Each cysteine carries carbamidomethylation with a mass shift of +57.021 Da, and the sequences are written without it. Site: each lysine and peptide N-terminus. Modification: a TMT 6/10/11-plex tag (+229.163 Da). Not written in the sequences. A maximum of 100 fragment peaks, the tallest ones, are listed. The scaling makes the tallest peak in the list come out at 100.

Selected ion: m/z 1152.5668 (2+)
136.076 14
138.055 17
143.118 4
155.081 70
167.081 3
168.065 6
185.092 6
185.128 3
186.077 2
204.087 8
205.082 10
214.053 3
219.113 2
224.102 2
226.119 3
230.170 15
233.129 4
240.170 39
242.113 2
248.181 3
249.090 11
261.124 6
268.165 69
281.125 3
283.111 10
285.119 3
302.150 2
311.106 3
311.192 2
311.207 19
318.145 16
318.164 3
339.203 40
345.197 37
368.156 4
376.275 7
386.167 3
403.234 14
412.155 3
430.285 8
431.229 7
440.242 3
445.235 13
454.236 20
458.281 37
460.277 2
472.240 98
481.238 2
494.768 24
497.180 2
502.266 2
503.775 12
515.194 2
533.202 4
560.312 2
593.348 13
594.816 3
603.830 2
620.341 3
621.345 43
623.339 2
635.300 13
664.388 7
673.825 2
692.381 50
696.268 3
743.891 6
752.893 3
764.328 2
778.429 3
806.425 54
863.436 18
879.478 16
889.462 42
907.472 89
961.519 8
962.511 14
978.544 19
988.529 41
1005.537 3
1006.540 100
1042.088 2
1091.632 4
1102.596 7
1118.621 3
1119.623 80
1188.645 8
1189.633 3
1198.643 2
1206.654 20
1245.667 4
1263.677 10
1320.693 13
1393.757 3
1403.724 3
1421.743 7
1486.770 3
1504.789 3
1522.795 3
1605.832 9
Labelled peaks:
y2 +AD	205.082
y3 +I	318.164
y5 +PG	472.240
y6 +Y	635.300
b1 +D	345.197
b2 +L	458.281
b3 +Y	621.345
b4 +A	692.381
b5 +N	806.425
b6 +T	907.472
b7 +V	1006.540
b8 +L	1119.623
b9 +S	1206.654
b10 +G	1263.677
b11 +G	1320.693
b12 +T	1421.743
b13 +T	1522.795
y7-H2O	764.328
b6-H2O	889.462
b7-H2O	988.529
b8-NH3	1102.596
b9-H2O	1188.645
b9-NH3	1189.633
b10-H2O	1245.667
b12-H2O	1403.724
b13-H2O	1504.789
b14-CH4SO	1605.832
a2	430.285
a3	593.348
a4	664.388
a5	778.429
a6	879.478
a7	978.544
a8	1091.632
a12	1393.757
int. PG	155.081
int. IA	185.128
int. YP-CO	233.129
int. TM(ox)	249.090
int. YP	261.124
int. PGI	268.165
int. M(ox)Y-CO	283.111
int. M(ox)Y	311.106
int. YPG	318.145
int. PGIA	339.203
int. TM(ox)Y	412.155
int. YPGI	431.229
imm. Y	136.076
whole tag	230.170
Suggested sequence: DLYANTVLSGGTTM(ox)YPGIAD
Chance of being right: 0.99
Runners-up: n/a
Mods: oxidation on M14
Monoisotopic mass: 2303.1194 Da
Mass error: -0.2 ppm
Intensity explained: 78%
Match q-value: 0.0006
Order taken from the database: P16-G17, A19-D20

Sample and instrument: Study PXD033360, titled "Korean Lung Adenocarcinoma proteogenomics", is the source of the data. The sample analysed here came from Homo sapiens. Sample conditions: material: lung tissue; clinical group: never-smoker lung adenocarcinoma without EGFR or ALK alteration; extract: tryptic peptides, high-pH reversed-phase fraction, global proteome; fraction: 10. The protein sample was treated with trypsin for digestion. Instrument and fragmentation method: Q Exactive, HCD.